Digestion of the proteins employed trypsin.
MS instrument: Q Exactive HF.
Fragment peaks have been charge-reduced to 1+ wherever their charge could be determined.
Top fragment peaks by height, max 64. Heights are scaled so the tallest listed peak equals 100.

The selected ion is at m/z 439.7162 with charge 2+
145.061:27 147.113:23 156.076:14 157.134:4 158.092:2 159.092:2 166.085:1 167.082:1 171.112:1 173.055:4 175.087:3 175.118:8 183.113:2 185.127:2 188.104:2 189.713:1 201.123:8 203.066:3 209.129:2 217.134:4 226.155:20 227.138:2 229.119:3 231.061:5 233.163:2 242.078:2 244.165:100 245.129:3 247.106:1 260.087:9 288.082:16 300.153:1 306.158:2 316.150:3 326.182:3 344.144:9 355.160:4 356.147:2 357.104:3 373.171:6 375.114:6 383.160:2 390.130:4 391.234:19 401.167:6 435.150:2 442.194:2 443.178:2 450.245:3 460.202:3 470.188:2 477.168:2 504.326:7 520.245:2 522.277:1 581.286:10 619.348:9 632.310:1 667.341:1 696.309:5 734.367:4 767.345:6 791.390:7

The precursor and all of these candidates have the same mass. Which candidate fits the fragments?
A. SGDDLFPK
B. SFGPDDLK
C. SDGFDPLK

It is A, SGDDLFPK. Compare the matched b and y ions: 9 for A, 2 for B and 5 for C.

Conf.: high
Ions assigned: b2 at 145.061; y1 at 147.113; GD internal at 173.055; DL-CO internal at 201.123; DD-CO internal at 203.066; FP-CO internal at 217.134; y2-H2O at 226.155; y2-NH3 at 227.138; DL internal at 229.119; DD internal at 231.061; b3-H2O at 242.078; y2 at 244.165; FP internal at 245.129; b3 at 260.087; GDD internal at 288.082; DDL internal at 344.144; b4-H2O at 357.104; b4 at 375.114; y3 at 391.234; GDDL internal at 401.167; b5-H2O at 470.188; y5 at 619.348; y6 at 734.367; y7 at 791.390